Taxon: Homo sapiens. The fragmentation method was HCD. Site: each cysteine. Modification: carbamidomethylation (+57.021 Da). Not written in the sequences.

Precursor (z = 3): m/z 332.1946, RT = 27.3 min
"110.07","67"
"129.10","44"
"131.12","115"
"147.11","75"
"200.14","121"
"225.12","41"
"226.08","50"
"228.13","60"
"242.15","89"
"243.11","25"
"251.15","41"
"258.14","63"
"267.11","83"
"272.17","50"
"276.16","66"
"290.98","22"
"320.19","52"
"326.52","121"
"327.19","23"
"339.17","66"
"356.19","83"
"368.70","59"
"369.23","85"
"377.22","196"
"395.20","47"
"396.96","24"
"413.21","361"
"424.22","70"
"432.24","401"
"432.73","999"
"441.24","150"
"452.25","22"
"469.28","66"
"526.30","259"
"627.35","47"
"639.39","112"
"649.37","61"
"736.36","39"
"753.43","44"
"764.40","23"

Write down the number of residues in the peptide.
Its length is 8 residues.

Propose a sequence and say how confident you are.
  LQNLIHEK | 0.99

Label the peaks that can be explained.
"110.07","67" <imm. H>
"129.10","44" <y1-H2O>
"131.12","115" <?>
"147.11","75" <y1>
"200.14","121" <int. NL-CO>
"225.12","41" <b2-NH3>
"226.08","50" <?>
"228.13","60" <int. NL>
"242.15","89" <b2>
"243.11","25" <int. QN>
"251.15","41" <int. IH>
"258.14","63" <y2-H2O>
"267.11","83" <int. HE>
"272.17","50" <?>
"276.16","66" <y2>
"290.98","22" <?>
"320.19","52" <y5^2>
"326.52","121" <parent-NH3^3>
"327.19","23" <?>
"339.17","66" <b3-NH3>
"356.19","83" <b3>
"368.70","59" <y6-NH3^2>
"369.23","85" <?>
"377.22","196" <y6^2>
"395.20","47" <y3-H2O>
"396.96","24" <?>
"413.21","361" <y3>
"424.22","70" <?>
"432.24","401" <y7-H2O^2>
"432.73","999" <y7-NH3^2>
"441.24","150" <y7^2>
"452.25","22" <b4-NH3>
"469.28","66" <b4>
"526.30","259" <y4>
"627.35","47" <?>
"639.39","112" <y5>
"649.37","61" <?>
"736.36","39" <?>
"753.43","44" <y6>
"764.40","23" <?>

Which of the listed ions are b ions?
b2, b3 and b4.

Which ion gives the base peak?
The annotation at m/z 432.73 is y7-NH3^2, which stands for the last 7 residues (QNLIHEK), charge 2+ after loss of ammonia.

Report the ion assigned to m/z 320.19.
Ion: y5^2. m/z: 320.19. Corresponds to the last 5 residues (LIHEK), charge 2+.